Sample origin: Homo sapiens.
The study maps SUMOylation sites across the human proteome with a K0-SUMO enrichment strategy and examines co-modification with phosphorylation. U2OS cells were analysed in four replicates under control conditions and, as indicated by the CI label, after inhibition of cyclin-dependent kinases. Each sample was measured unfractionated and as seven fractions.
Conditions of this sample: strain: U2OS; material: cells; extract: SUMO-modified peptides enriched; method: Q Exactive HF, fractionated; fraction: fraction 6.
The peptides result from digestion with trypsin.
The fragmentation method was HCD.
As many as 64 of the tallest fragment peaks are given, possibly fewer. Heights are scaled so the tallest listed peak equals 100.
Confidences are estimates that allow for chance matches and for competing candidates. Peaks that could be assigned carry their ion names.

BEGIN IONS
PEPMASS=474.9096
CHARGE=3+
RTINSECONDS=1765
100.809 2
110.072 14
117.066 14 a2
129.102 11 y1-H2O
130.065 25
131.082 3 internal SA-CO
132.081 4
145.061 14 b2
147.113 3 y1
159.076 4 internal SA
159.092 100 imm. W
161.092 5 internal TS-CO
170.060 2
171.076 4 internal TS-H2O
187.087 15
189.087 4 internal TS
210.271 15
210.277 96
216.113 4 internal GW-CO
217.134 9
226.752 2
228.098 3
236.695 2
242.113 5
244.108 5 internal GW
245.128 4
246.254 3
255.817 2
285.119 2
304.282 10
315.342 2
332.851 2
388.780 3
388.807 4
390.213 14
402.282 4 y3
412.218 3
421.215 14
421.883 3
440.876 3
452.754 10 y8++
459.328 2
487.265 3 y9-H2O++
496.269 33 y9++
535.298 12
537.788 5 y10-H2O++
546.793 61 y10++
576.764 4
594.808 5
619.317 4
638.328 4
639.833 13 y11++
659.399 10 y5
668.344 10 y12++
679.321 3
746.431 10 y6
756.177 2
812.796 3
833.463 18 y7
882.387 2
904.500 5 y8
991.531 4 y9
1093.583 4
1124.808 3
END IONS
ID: SGWTSASSWAVRK
Certainty: 0.99
Modifications: none
Chemical formula: C63H95N19O19
Precursor error: +1.3 ppm
Backbone bonds with an ion: 10 of 12
From protein: Protein SCAF11 (SCAF11, Q99590)
Protein positions: 1140-1152
Neutral mass: 1421.707 Da